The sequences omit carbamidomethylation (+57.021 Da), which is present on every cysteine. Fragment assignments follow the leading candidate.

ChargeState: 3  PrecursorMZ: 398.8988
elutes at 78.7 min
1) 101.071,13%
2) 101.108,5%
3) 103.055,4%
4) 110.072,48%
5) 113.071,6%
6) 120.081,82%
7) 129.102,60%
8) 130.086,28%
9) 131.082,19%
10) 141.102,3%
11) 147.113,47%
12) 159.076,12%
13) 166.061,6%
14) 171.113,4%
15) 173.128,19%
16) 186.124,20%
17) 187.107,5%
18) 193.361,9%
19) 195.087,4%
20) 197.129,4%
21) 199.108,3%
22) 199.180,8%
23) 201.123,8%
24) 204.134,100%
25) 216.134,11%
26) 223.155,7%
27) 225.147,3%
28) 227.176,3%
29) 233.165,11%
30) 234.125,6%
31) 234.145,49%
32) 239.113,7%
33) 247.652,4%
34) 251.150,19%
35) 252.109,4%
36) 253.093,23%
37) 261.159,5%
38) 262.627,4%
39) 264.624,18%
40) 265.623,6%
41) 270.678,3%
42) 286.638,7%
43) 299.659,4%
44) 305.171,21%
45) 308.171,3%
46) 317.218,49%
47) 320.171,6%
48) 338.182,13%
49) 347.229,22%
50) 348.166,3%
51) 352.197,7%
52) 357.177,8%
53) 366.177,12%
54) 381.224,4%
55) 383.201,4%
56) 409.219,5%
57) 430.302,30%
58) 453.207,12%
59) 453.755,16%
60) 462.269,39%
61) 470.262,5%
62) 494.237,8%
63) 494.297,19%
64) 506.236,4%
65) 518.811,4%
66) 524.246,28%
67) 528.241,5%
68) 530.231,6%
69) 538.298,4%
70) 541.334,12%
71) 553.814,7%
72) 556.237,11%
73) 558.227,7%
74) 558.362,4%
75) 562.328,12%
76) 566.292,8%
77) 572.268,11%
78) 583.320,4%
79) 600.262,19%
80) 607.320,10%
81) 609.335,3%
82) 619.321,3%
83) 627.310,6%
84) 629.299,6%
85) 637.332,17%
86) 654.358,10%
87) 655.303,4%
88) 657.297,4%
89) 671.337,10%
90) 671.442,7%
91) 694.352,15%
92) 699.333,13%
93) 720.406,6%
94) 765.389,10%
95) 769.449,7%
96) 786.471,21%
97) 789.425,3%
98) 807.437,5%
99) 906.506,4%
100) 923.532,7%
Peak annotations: 147.113 y1 +K, 204.134 y2 +G, 317.218 y3 +L, 430.302 y4 +L, 558.362 y5 +Q, 671.442 y6 +L, 786.471 y7 +D, 923.532 y8 +H, 462.269 y8²⁺, 518.811 y9²⁺ +L, 562.328 y10²⁺ +S, 159.076 b2 +AS, 409.219 b4 +LH, 524.246 b5 +D, 262.627 b5²⁺, 637.332 b6 +L, 765.389 b7 +Q, 383.201 b7²⁺, 129.102 y1-H2O, 130.086 y1-NH3, 186.124 y2-H2O, 187.107 y2-NH3, 541.334 y5-NH3, 769.449 y7-NH3, 906.506 y8-NH3, 453.755 y8-NH3²⁺, 553.814 y10-NH3²⁺, 506.236 b5-H2O, 619.321 b6-H2O, 131.082 a2, 381.224 a4, 609.335 a6, 171.113 internal LG, 173.128 internal SL-CO, 199.180 internal LL-CO, 201.123 internal SL, 223.155 internal LH-CO, 227.176 internal LL, 251.150 internal LH, 253.093 internal HD, 320.171 internal SLH-H2O, 338.182 internal SLH, 357.177 internal DLQ, 366.177 internal LHD, 453.207 internal SLHD, 470.262 internal DLQL, 494.237 internal HDLQ, 101.071 imm. Q, 101.108 imm. K, 110.072 imm. H
Assignment: ASLHDLQLLGK
Confidence: confident, 99%
Modified residues: none
Chemical formula: C53H91N15O16
Intensity explained: 62%
Bond coverage: 10 of 10
Protein: Apolipoprotein B-100 (APOB, P04114)

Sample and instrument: Sample origin: Homo sapiens. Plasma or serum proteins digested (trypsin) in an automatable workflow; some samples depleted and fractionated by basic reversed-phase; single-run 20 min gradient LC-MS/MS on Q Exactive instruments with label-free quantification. Sample details: extract: depleted plasma, basic reversed-phase peptide fraction; fraction: 3. For these spectra the fragmentation method was HCD.